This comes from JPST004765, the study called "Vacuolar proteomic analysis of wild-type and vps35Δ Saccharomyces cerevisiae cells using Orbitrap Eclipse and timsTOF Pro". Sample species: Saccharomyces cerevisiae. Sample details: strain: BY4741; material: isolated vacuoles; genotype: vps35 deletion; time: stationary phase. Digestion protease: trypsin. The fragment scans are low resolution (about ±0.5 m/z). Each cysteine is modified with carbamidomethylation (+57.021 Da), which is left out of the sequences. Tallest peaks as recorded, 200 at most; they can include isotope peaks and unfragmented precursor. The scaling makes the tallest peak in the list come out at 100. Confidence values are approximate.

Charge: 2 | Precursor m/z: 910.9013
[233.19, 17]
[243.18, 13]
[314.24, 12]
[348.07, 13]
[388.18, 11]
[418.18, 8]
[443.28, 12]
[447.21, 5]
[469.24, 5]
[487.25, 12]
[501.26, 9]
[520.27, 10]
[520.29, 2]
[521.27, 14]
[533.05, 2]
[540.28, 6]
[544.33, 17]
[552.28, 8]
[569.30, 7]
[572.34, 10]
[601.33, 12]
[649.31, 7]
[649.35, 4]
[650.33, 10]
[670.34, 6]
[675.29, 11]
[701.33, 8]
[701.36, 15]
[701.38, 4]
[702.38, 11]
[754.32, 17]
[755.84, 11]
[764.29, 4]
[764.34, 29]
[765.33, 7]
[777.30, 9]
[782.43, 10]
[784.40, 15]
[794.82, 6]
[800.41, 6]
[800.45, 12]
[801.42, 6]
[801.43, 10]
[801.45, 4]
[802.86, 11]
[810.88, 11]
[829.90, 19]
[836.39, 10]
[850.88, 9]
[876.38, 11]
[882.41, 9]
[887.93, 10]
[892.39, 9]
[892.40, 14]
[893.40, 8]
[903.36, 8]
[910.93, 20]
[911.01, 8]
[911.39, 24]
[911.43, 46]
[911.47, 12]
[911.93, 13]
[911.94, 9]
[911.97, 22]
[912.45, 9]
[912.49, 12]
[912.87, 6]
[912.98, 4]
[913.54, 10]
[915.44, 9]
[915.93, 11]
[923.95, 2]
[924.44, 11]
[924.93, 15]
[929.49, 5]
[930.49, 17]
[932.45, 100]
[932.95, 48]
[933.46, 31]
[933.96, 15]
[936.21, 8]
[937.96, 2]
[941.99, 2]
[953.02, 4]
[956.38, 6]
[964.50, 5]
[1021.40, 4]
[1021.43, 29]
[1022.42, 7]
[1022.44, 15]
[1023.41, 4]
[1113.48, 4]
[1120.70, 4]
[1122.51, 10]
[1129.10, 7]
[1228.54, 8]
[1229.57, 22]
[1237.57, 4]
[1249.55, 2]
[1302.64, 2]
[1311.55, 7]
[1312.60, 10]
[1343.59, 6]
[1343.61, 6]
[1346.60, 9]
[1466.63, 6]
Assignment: SLIEEEVEQDEGQCR - highly likely
Formula: C72H117N21O32S; Monoisotopic mass: 1819.7894 Da; Error: -0.8 ppm; Bond coverage: 10 of 14; Protein match: Condensin complex subunit 1 (YCS4, Q06156); Location: 475-489; Neutral mass: 1819.788 Da
Fragment assignments: 314.24 is b3, 443.28 is b4, 520.27 is y4, 544.33 is a5, 572.34 is b5, 649.31 is y5, 701.36 is b6, 754.32 is y12^2, 764.34 is y6, 765.33 is y6 13C, 782.43 is b7-H2O, 800.45 is b7, 801.42 is b7 13C, 810.88 is y13^2, 892.40 is y7, 893.40 is y7 13C, 929.49 is b8, 1021.43 is y8, 1022.42 is y8 13C, 1249.55 is y10